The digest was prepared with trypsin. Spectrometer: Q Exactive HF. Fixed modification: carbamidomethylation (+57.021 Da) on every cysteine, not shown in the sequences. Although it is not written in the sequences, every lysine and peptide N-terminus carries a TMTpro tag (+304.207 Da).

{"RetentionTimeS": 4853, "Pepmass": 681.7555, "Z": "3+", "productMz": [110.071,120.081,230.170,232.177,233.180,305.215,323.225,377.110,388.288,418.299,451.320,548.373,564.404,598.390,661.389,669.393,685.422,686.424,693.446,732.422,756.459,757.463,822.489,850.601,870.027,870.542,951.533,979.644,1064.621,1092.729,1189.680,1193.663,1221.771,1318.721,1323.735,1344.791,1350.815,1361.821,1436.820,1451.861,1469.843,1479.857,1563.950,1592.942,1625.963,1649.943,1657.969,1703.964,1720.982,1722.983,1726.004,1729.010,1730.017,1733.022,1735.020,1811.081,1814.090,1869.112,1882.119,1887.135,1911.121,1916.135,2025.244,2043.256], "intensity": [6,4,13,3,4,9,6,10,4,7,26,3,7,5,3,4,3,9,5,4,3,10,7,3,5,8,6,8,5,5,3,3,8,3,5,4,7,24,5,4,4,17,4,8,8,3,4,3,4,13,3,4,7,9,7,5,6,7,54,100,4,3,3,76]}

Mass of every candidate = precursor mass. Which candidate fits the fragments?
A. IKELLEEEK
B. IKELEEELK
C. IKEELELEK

B, IKELEEELK.

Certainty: 99%
Ions assigned:
ion	m/z
y(1)	451.320
y(2)	564.404
y(3)	693.446
y(4)	822.489
y(5)	951.533
y(6)	1064.621
y(7)	1193.663
y(8)	1625.963
b(1)	418.299
b(2)	850.601
b(3)	979.644
b(4)	1092.729
b(5)	1221.771
b(6)	1350.815
b(7)	1479.857
b(8)	1592.942
a(7)	1451.861
precursor	2043.256
whole tag	305.215